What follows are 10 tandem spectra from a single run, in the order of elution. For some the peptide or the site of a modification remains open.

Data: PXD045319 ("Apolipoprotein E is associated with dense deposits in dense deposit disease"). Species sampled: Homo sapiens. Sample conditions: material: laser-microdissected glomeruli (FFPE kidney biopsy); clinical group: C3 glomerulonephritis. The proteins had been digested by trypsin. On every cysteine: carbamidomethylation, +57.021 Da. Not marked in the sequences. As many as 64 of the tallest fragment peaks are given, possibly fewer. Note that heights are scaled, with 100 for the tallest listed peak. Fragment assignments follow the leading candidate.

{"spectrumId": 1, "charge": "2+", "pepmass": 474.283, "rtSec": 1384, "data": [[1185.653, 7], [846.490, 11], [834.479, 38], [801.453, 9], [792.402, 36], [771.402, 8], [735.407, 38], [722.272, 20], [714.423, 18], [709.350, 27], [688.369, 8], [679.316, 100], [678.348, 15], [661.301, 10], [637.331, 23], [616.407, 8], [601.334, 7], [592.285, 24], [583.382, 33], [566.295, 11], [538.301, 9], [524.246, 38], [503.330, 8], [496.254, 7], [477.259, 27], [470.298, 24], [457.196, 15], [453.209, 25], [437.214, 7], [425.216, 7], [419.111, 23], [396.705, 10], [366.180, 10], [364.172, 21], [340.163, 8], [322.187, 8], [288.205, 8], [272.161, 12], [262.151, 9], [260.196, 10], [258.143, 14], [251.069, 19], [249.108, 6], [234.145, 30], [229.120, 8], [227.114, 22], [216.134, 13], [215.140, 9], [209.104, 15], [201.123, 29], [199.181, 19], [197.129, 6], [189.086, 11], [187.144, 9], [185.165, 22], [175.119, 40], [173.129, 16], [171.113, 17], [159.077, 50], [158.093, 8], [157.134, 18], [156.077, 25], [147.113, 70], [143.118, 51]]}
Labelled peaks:
147.11 y1
234.15 y2
735.41 y6
834.48 y7
470.30 b4
583.38 b5
714.42 b6
801.45 b7
216.13 y2-H2O
185.17 a2
Peptide: IVK[Methyl]DLMSK (more likely than not, 80%); alternatively IVKD[Methyl]LMSK (less likely, 10%)
These differ only in where the modification sits.

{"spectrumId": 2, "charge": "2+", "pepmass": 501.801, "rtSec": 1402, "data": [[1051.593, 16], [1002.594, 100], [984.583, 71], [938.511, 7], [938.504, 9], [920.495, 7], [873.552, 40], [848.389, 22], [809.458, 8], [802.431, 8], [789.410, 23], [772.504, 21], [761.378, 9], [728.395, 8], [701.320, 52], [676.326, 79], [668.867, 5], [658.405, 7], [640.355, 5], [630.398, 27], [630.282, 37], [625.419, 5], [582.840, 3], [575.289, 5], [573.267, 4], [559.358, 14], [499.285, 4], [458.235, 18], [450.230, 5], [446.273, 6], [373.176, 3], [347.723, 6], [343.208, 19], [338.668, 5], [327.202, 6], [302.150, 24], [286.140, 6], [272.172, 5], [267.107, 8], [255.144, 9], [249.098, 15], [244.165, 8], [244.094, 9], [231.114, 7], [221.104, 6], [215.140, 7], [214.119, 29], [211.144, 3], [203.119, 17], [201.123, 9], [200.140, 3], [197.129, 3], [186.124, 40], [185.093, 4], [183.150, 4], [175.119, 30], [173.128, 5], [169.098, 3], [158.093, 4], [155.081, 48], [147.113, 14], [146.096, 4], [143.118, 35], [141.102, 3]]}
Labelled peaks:
175.12 y1
446.27 y4
559.36 y5
630.40 y6
772.50 y7
873.55 y8
158.09 y1-NH3
1002.59 p
Peptide: ETK[Methyl]ALSLAR (about even, 40%); alternatively other (about even, 60%)

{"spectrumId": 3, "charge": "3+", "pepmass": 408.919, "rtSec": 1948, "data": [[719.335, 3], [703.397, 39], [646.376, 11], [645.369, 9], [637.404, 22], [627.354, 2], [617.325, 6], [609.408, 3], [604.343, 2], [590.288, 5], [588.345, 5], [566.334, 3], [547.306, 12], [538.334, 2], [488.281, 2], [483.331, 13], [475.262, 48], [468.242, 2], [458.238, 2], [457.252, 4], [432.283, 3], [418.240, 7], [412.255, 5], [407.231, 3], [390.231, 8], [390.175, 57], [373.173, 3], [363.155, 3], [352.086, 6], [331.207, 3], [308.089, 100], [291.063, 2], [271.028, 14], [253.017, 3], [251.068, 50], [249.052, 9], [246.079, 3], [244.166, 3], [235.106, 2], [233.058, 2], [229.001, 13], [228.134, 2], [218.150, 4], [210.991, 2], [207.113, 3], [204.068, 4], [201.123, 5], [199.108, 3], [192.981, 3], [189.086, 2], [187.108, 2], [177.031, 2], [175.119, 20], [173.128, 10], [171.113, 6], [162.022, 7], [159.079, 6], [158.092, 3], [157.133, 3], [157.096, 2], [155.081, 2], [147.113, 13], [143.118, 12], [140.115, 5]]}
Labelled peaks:
175.12 y1
331.21 y3
418.24 y4
475.26 y5
588.35 y6
645.37 y7
483.33 b5
637.40 b7
158.09 y1-NH3
457.25 y5-H2O
458.24 y5-NH3
627.35 y7-H2O
609.41 a7
228.13 int GLG
Peptide: VK[Methyl]IAGPGLGSGVR (more likely than not, 75%); alternatively other (less likely, 25%)

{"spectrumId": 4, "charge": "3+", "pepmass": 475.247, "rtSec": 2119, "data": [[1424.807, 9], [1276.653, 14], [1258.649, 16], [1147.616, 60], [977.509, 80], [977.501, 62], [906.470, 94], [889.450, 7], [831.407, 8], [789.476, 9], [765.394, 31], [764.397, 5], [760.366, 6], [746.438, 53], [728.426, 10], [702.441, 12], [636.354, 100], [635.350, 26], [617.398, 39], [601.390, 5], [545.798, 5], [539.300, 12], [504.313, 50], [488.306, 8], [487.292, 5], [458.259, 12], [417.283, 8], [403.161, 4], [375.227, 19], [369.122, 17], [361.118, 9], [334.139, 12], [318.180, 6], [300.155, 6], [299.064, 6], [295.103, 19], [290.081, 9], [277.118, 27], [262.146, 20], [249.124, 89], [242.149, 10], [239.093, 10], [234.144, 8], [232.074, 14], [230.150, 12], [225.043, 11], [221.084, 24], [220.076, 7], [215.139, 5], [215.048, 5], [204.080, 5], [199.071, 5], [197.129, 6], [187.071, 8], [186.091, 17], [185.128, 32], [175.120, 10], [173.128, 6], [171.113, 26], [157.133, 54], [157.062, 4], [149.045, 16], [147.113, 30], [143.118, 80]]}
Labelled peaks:
147.11 y1
417.28 y3
504.31 y4
617.40 y5
746.44 y6
906.47 y7
977.51 y8
545.80 y9++
1147.62 y10
1276.65 y11
277.12 b2
334.14 b3
487.29 y4-NH3
728.43 y6-H2O
889.45 y7-NH3
1258.65 y11-H2O
249.12 a2
143.12 int GI-CO
157.13 int IA-CO
171.11 int GI
185.13 int IA
187.07 int EG
204.08 int AC-CO
230.15 int SK[Methyl]
232.07 int AC
242.15 int GIA
290.08 int CE
300.16 int EGI
361.12 int ACE
403.16 int CEI
Peptide: FEGIACEISK[Methyl]QK (more likely than not, 80%); alternatively FEGIACEISKQK[Methyl] (less likely, 5%)
These differ only in where the modification sits.

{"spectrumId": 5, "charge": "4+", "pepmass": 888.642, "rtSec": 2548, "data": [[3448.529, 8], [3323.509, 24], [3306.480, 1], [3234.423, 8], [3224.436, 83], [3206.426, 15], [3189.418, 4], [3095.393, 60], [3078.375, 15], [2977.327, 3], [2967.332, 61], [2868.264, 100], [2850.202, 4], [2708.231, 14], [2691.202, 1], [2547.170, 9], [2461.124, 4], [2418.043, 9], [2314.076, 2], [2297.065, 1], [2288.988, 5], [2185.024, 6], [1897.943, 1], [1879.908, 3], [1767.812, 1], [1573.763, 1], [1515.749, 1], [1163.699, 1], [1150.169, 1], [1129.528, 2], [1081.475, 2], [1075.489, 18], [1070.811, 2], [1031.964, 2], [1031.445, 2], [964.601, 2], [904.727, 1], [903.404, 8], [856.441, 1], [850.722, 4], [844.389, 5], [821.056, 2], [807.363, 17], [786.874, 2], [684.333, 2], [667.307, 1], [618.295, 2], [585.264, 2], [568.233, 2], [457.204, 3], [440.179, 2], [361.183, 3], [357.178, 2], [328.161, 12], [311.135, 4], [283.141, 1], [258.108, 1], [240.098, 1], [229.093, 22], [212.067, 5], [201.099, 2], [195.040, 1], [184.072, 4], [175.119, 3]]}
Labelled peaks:
175.12 y1
361.18 y3
807.36 y7
786.87 y15++
2185.02 y20
2314.08 y21
2461.12 y22
821.06 y22+++
2708.23 y24
903.40 y24+++
2868.26 y25
2967.33 y26
3095.39 y27
3224.44 y28
1075.49 y28+++
3323.51 y29
229.09 b2
328.16 b3
457.20 b4
585.26 b5
684.33 b6
1879.91 y18-NH3
2297.07 y21-NH3
2691.20 y24-NH3
2850.20 y25-H2O
3078.38 y27-NH3
3206.43 y28-H2O
3306.48 y29-NH3
212.07 b2-NH3
311.14 b3-NH3
440.18 b4-NH3
568.23 b5-NH3
667.31 b6-NH3
201.10 a2
240.10 int EQ-H2O
258.11 int EQ
357.18 int VEQ
Peptide: NNVEQVCCSFECQPARGPP[Oxidation]GLRGDP[Oxidation]GFEGER (less likely, 35%); alternatively other (more likely than not, 65%)

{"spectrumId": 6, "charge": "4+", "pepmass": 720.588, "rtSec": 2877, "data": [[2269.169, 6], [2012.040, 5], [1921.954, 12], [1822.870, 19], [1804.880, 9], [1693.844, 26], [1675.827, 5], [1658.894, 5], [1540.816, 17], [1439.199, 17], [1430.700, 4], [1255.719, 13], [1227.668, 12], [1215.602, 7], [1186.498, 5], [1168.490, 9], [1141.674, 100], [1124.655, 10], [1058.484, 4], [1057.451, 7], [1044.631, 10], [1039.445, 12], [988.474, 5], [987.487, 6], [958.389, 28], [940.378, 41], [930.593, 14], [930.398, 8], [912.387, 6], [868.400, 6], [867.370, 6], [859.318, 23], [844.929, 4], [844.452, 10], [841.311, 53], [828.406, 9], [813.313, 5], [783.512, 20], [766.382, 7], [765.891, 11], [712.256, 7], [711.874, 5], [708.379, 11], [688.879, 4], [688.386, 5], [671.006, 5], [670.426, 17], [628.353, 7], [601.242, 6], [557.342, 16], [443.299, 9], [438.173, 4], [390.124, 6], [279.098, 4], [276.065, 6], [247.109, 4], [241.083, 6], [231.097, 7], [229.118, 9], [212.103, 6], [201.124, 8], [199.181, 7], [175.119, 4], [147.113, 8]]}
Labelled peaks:
147.11 y1
443.30 y4
557.34 y5
670.43 y6
783.51 y7
1044.63 y9
1141.67 y10
1255.72 y11
628.35 y11++
708.38 y12++
765.89 y13++
1693.84 y14
1822.87 y15
1921.95 y16
859.32 b7
958.39 b8
1057.45 b9
1186.50 b10
1124.66 y10-NH3
1675.83 y14-H2O
1804.88 y15-H2O
241.08 b2-H2O
841.31 b7-H2O
940.38 b8-H2O
1039.45 b9-H2O
1168.49 b10-H2O
231.10 a2
930.40 a8
201.12 int EV-CO
212.10 int NP
229.12 int EV
276.07 int DC
279.10 int YD
438.17 int GHNE
Peptide: EEYGHNEVVEYDCNPNFIINGPK[Methyl]K (highly likely, 85%); alternatively other (less likely, 15%)

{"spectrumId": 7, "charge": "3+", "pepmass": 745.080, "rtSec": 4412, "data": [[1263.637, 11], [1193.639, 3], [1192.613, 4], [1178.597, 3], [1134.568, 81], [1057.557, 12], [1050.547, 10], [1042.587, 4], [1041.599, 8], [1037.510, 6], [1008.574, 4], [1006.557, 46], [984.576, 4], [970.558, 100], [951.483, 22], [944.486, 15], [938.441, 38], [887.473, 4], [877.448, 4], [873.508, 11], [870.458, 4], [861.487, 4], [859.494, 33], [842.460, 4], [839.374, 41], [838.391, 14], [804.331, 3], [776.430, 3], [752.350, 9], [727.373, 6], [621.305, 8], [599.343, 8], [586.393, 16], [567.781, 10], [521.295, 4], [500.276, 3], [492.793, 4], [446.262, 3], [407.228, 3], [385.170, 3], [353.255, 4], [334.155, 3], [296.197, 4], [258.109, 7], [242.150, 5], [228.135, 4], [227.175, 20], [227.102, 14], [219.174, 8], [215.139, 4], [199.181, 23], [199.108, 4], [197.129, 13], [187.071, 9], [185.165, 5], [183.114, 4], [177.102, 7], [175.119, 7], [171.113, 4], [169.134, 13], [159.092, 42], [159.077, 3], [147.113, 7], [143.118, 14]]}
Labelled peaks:
147.11 y1
586.39 y5
873.51 y8
970.56 y9
1041.60 y10
521.30 y10++
500.28 b4
599.34 b5
859.49 b7
1006.56 b8
842.46 b7-NH3
353.26 int PLK[Methyl]
385.17 int APES
159.09 immonium W
Peptide: K[Methyl]EDLVFIFWAPESAPLK[Methyl]SK (highly likely, 85%); alternatively other (less likely, 15%)

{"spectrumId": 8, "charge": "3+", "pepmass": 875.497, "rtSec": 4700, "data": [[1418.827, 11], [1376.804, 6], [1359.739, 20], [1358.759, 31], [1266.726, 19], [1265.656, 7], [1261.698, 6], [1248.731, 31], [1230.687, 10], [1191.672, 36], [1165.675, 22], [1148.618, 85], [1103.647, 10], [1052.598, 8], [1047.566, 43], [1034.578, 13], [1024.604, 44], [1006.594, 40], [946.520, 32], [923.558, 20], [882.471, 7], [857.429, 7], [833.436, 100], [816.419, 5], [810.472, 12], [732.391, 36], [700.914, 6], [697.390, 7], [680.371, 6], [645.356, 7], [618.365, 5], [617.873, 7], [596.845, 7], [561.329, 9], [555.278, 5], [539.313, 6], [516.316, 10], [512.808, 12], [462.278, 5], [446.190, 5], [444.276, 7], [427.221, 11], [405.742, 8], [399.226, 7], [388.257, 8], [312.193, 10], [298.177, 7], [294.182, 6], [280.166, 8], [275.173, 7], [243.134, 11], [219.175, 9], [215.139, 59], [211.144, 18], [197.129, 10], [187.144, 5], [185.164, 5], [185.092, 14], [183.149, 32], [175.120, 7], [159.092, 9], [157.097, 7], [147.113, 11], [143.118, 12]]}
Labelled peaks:
147.11 y1
275.17 y2
388.26 y3
516.32 y4
645.36 y5
732.39 y6
833.44 y7
946.52 y8
1047.57 y9
1148.62 y10
1261.70 y11
1358.76 y12
1191.67 y21++
243.13 b2
427.22 b4
1052.60 b9
1165.68 b10
1266.73 b11
816.42 y7-NH3
1034.58 b9-H2O
1248.73 b11-H2O
1230.69 b22-H2O++
215.14 a2
312.19 a3
399.23 a4
1024.60 a9
157.10 int PS-CO
183.15 int LP-CO
185.09 int PS
211.14 int LP
280.17 int LPS-H2O
298.18 int LPS
446.19 int TSEQ
555.28 int PSLEQ
697.39 int PSLEQK[Methyl]
Peptide: ELPSLEQK[Methyl]LLTPITTLTSEQIQK (more likely than not, 75%); alternatively ELPSLE[Methyl]QKLLTPITTLTSEQIQK (less likely, 10%)
These differ only in where the modification sits.

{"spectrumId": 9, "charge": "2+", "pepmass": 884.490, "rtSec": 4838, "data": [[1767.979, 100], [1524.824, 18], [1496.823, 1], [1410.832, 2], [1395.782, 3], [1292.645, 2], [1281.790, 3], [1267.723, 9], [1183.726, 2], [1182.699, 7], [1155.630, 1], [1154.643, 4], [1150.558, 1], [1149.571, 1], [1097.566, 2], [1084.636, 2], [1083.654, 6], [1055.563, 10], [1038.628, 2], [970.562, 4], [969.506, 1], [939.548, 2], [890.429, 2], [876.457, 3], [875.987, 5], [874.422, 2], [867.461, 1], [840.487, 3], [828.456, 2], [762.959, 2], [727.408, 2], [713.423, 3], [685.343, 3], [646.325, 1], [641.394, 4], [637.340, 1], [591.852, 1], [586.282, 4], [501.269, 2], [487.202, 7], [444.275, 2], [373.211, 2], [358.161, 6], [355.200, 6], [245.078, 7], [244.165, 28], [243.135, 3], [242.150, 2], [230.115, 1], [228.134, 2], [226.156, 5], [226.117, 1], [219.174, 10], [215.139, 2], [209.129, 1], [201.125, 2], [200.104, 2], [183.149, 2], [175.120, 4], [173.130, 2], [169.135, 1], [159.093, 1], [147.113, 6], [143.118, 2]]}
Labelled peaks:
147.11 y1
244.17 y2
373.21 y3
501.27 y4
713.42 y6
828.46 y7
970.56 y8
1083.65 y9
1182.70 y10
591.85 y10++
1281.79 y11
641.39 y11++
1410.83 y12
245.08 b2
358.16 b3
487.20 b4
586.28 b5
685.34 b6
1055.56 b9
1154.64 b10
1267.72 b11
1395.78 b12
1524.82 b13
226.16 y2-H2O
355.20 y3-H2O
1496.82 a13
875.99 p-NH3++
1767.98 p
215.14 int EL-CO
242.15 int LQ
243.14 int EL
Peptide: DELEVVLK[Methyl]DVLQEPK (highly likely, 90%)

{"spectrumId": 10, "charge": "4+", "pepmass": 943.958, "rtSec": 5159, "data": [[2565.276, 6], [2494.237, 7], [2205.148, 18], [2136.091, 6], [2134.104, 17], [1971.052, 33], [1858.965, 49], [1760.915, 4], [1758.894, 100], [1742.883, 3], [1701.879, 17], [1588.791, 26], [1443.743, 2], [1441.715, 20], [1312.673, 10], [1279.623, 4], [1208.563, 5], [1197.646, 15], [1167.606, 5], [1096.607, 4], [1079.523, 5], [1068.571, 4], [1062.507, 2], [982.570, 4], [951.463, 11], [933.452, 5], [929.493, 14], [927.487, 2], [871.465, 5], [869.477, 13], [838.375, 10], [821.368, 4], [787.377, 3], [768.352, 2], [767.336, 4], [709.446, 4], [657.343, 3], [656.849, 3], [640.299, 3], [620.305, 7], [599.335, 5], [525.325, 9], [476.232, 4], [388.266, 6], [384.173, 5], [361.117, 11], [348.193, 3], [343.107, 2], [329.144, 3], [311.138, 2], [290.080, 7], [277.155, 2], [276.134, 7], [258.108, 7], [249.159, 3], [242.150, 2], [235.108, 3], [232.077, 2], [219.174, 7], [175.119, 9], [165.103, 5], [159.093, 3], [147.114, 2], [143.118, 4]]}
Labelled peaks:
175.12 y1
388.27 y3
525.33 y4
709.45 y6
869.48 y7
982.57 y8
1096.61 y9
1197.65 y10
599.34 y10++
1312.67 y11
656.85 y11++
1441.72 y12
1588.79 y13
1701.88 y14
1758.89 y15
929.49 y16++
1971.05 y17
2134.10 y18
2205.15 y19
1167.61 y20++
2494.24 y21
2565.28 y22
276.13 b2
620.31 b6
767.34 b7
838.38 b8
951.46 b9
1079.52 b10
1208.56 b11
933.45 b9-H2O
1062.51 b10-NH3
232.08 int AC
235.11 int AY
242.15 int LQ
249.16 int YL-CO
258.11 int QE
277.16 int YL
290.08 int CE
329.14 int QEA
343.11 int EAC-H2O
348.19 int AYL
361.12 int EAC
Peptide: FQSSAVM[Oxidation]ALQEACEAYLVGLFEDTNLCAIHAK[Methyl]R (highly likely, 90%)